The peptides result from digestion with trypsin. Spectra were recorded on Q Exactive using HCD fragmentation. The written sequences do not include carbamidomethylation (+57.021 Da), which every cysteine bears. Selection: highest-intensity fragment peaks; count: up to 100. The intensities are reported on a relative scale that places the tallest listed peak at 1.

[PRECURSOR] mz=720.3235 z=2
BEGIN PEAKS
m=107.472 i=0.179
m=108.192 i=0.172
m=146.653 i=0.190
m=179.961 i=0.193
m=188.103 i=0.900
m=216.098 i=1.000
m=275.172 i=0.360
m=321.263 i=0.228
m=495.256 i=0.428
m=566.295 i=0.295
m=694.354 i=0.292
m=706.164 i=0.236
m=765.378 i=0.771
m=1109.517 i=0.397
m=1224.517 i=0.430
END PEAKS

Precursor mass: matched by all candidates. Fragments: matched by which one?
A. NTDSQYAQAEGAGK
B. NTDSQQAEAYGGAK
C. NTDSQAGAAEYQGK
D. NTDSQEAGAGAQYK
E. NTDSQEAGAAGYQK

Option E, NTDSQEAGAAGYQK.

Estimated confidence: 0.99
Labelled peaks:
188.103	a2
216.098	b2
275.172	y2
495.256	y4
566.295	y5
694.354	y7
765.378	y8
1109.517	y11